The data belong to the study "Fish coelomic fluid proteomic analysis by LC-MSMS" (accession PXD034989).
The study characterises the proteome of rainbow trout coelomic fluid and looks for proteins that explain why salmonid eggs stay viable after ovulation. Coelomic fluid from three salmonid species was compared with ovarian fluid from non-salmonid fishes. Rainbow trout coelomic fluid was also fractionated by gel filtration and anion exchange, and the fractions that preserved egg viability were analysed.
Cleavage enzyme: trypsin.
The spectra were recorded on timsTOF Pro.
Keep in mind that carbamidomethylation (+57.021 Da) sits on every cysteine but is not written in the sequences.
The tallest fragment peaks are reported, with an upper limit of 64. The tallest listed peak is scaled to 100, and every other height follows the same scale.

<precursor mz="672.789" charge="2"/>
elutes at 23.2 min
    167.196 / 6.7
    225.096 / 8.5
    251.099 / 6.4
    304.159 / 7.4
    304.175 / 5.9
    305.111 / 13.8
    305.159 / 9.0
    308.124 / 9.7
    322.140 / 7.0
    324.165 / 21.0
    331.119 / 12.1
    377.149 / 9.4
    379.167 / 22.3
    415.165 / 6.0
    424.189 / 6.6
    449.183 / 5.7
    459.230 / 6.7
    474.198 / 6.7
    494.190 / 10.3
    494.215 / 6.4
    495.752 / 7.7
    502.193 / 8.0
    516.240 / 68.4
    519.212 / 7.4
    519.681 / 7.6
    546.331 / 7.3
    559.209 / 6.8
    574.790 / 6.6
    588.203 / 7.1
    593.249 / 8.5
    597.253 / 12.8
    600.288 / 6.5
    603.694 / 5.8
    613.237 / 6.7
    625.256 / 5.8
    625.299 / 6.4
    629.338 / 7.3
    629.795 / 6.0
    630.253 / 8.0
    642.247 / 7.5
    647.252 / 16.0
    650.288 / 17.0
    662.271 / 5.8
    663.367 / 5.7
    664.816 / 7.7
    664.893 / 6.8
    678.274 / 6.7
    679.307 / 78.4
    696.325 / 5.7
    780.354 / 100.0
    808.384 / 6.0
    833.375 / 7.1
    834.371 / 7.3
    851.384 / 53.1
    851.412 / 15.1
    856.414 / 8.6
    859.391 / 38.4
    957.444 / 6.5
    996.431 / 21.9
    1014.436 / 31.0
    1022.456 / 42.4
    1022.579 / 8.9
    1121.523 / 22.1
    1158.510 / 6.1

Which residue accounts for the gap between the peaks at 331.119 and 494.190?
A difference of 163.071 is observed; it matches tyrosine (Y), residue mass 163.063.

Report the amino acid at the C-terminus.
Arginine, symbol R.

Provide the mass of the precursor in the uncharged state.
1343.563 Da, obtained as 2 × (m/z − 1.00728).

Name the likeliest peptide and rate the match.
ADGSYATYPDER 0.99

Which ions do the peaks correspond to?
ion	m/z
y2	304.159
y4	516.240
y5	679.307
y6	780.354
y7	851.384
y8	1014.436
y10	1158.510
b4	331.119
b5	494.190
y5-NH3	662.271
y7-H2O	833.375
y7-NH3	834.371
y8-H2O	996.431
GSY internal	308.124
SYA internal	322.140

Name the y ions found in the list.
y2, y4, y5, y6, y7, y8 and y10.

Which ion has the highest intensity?
The ion y6 gives the peak at m/z 780.354; it corresponds to the last 6 residues (TYPDER), charge 1+.

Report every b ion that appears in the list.
b4 and b5.